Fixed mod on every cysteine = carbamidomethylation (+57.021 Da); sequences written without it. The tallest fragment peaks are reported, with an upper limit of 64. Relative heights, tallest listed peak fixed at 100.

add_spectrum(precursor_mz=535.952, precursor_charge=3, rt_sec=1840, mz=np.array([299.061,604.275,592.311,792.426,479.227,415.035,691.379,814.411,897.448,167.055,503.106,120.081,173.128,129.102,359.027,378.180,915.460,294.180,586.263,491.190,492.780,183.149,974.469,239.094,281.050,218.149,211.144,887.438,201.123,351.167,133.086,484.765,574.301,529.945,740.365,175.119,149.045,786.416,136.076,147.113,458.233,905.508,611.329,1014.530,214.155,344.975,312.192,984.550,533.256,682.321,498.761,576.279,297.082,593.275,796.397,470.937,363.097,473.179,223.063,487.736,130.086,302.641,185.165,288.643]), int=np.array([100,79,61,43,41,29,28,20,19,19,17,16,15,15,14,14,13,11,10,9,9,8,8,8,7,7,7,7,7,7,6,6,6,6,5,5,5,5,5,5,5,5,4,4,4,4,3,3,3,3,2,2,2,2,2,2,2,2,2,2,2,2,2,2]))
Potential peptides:
* KDCSLPLTVLTCAK (confident)
Intensity explained: 60% | Bond coverage: 10 of 13 | Species: Homo sapiens | Measured neutral mass: 1604.834 Da | Order not fixed by the main ion series: K1-S4
Identified fragments: 129.102 is y1-H2O; 130.086 is y1-NH3; 147.113 is y1; 183.149 is internal LP-CO; 201.123 is y2-NH3; 211.144 is internal LP; 218.149 is y2; 294.180 is internal PLT-H2O; 302.641 is b5^2+; 312.192 is internal PLT; 351.167 is b6^2+; 363.097 is internal DCS; 378.180 is y3; 458.233 is b8^2+; 473.179 is b4-H2O; 479.227 is y4; 491.190 is b4; 492.780 is y9-H2O^2+; 498.761 is b9-H2O^2+; 529.945 is parent-H2O^3+; 574.301 is y5-H2O; 576.279 is a5; 586.263 is b5-H2O; 592.311 is y5; 604.275 is b5; 691.379 is y6; 786.416 is a7; 792.426 is y7; 796.397 is b7-H2O; 814.411 is b7; 897.448 is b8-H2O; 905.508 is y8; 915.460 is b8; 984.550 is y9-H2O; 1014.530 is b9

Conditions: Sample: Homo sapiens. Experimental condition: strain: HEK293T; material: cells. Cleaved with trypsin. The peptide ions were fragmented by HCD.